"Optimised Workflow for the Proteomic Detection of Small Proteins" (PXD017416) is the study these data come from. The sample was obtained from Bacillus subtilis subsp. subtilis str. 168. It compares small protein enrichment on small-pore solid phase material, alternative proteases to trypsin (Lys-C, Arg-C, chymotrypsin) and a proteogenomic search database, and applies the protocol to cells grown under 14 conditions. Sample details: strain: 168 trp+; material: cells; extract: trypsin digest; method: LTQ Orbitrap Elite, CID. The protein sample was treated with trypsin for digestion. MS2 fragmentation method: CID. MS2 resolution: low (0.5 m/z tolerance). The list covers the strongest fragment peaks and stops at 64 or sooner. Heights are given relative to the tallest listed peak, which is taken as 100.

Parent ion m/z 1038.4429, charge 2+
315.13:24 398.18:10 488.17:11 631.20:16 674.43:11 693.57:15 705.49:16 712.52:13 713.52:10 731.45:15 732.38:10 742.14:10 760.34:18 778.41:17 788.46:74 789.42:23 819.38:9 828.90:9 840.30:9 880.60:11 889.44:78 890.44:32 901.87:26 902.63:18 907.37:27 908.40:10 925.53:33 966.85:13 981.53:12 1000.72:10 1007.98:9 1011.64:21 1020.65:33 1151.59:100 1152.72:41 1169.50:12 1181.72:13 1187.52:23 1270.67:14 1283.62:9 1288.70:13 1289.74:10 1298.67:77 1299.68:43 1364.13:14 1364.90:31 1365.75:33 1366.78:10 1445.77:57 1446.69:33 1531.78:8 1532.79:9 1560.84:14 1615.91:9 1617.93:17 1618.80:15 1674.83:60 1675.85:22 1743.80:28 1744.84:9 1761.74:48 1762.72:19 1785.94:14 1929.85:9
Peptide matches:
#1 SGEQGGDFFDFTGGETEPAK: confident, 99%
PTMs: none
Elemental formula: C90H126N22O35
Precursor error: -2.1 ppm
Intensity explained: 71%
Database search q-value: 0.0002
From protein: Flagellar hook-associated protein 1 (flgK, P39810)
Organism: Bacillus subtilis
Precursor neutral mass: 2074.871 Da
Labelled peaks:
1151.59 y(11)
889.44 y(9)
1298.67 y(12)
788.46 y(8)
1674.83 y(16)
1445.77 y(13)
1761.74 b(17)
1299.68 y(12) iso1
1152.72 y(11) iso1
1446.69 y(13) iso1
925.53 b(9)
890.44 y(9) iso1
1743.80 b(17)-H2O
907.37 b(9)-H2O
901.87 y(17)(2+)
315.13 y(3)
789.42 y(8) iso1
1187.52 b(11)
1675.85 y(16) iso1
1762.72 b(17) iso1
760.34 b(8)-H2O
778.41 b(8)
631.20 b(7)
731.45 y(7)
1560.84 y(14)
1288.70 b(12)
1169.50 b(11)-H2O
674.43 y(6)
1289.74 b(12) iso1
1532.79 b(15) iso1
1929.85 b(19)
1744.84 b(17)-H2O iso1
828.90 y(16)-H2O(2+)
1531.78 b(15)